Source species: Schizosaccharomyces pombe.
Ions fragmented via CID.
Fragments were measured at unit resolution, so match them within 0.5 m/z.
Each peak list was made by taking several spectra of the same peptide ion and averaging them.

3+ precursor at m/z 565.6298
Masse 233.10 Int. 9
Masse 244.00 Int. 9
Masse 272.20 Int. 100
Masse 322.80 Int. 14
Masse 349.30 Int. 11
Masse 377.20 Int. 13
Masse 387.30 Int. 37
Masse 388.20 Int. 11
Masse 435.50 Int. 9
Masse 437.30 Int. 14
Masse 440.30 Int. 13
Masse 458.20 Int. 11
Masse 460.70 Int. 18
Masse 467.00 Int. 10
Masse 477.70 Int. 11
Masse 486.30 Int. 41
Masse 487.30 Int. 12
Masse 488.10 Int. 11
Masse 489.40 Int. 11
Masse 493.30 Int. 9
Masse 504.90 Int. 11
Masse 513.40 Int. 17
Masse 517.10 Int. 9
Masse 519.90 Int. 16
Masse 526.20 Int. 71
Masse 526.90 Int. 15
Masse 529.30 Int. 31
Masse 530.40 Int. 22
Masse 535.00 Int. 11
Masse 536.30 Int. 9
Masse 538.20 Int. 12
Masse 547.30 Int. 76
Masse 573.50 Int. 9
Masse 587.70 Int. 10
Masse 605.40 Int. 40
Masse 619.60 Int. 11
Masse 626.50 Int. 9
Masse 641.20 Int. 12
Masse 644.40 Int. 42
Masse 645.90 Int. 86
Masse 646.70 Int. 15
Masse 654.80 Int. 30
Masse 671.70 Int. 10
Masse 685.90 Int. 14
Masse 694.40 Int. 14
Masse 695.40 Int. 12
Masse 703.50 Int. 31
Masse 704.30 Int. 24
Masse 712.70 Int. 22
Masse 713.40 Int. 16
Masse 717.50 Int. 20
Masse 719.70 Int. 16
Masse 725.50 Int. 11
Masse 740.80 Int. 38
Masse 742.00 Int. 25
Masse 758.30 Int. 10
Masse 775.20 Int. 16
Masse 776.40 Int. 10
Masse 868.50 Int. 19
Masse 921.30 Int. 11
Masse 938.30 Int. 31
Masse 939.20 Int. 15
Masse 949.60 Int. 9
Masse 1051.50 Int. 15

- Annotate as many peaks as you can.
  - 272.20: y2
- 387.30: y3
- 486.30: y4
- 573.50: y5
- 644.40: y6
- 322.80: y6^2
- 619.60: y11^2
- 458.20: b4
- 938.30: b8
- 1051.50: b9
- 526.20: b9^2
- 654.80: b12^2
- 712.70: b13^2
- 440.30: b4-H2O
- 645.90: b12-H2O^2
- 703.50: b13-H2O^2
- 244.00: b2 or y4^2
- 460.70: y8^2 or b8-H2O^2
- 605.40: b5 or b11^2
- 487.30: y4+i
- 939.20: b8+i

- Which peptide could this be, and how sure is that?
  * NETLFVAYLASVDPR [0.99]

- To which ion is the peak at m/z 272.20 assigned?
  At m/z 272.20 the ion is y2, which denotes the last 2 residues (PR), charge 1+.